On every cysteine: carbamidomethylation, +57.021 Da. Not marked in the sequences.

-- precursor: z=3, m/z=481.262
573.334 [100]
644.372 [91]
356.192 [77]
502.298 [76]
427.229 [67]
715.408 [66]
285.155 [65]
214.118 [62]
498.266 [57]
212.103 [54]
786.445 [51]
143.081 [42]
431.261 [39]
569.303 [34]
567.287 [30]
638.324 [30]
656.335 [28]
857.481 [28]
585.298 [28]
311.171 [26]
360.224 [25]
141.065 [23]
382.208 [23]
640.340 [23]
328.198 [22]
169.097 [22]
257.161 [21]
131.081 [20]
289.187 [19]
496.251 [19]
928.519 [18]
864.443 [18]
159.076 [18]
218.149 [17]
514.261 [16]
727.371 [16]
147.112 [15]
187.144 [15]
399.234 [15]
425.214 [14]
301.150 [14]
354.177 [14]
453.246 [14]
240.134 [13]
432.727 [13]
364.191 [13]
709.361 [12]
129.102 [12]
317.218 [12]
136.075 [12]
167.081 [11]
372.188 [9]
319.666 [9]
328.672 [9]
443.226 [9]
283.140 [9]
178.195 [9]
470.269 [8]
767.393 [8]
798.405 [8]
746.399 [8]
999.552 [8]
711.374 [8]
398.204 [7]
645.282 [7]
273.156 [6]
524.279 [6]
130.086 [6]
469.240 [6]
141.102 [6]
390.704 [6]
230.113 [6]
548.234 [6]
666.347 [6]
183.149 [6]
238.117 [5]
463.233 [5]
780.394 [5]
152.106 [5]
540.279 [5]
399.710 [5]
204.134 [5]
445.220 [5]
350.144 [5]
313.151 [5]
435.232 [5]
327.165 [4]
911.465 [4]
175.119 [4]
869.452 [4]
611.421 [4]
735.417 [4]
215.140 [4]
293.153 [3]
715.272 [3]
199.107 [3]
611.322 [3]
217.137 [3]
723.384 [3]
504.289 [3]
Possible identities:
  VFFVYVGGESPLK: weak, 50%
  something unlisted: weak, 50%
Peak annotations: 147.112 [y1], 573.334 [y5], 786.445 [y8], 656.335 [b5], 869.452 [b8], 129.102 [y1-H2O], 130.086 [y1-NH3], 638.324 [b5-H2O], 136.075 [Y immonium]

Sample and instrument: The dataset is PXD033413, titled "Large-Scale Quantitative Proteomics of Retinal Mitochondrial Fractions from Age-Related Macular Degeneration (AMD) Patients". The sample was prepared from Homo sapiens. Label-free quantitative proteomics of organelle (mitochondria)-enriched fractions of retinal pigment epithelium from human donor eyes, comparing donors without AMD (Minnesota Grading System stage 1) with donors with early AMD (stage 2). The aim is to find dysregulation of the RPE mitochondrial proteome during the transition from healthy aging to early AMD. Conditions of this sample: material: retinal pigment epithelium, organelle-enriched fraction; clinical group: early AMD (Minnesota Grading System stage 2). For digestion, trypsin was used. Analysis was carried out on Orbitrap Fusion Lumos.